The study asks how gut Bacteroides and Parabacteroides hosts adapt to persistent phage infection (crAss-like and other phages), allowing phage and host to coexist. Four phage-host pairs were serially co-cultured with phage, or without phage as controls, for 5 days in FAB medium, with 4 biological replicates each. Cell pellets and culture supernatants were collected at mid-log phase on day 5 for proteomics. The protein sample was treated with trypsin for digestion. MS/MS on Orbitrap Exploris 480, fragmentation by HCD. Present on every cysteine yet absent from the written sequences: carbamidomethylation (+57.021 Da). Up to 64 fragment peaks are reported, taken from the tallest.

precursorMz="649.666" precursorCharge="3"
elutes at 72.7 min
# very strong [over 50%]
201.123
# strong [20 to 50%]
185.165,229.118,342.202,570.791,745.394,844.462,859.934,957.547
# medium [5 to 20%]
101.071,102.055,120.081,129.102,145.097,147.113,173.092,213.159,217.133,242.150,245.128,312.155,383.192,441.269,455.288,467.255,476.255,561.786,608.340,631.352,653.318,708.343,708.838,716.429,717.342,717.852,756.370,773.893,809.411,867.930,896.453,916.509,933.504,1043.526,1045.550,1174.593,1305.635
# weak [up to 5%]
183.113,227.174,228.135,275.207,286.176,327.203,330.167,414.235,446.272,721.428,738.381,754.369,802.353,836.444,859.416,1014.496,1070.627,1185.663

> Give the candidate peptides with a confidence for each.
1) DITALQMEEAEAEQLKK (firm)

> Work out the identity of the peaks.
a2 201.12, y15(2+) 859.93, b2 229.12, y13(2+) 773.89, y11 1305.64, y12-NH3(2+) 708.84, y14(2+) 809.41, y10 1174.59, internal TA 173.09, y9 1045.55, y1-H2O 129.10, y8 916.51, internal LQ 242.15, y1 147.11, y12-H2O(2+) 708.34, y11(2+) 653.32, y6 716.43, b3-H2O 312.16, b4-H2O 383.19, imm. Q 101.07, internal TA-CO 145.10, imm. E 102.06, y2 275.21, b3 330.17, internal ITA 286.18, y7-H2O(2+) 414.24
Looks chimeric with: IDILVNNAGITR, charge 2, m/z 649.87; its peaks: b3 342.20, y4 446.27, b4 455.29, y6 631.35, y7 745.39, y8 844.46, y9 957.55, y10 1070.63, y11 1185.66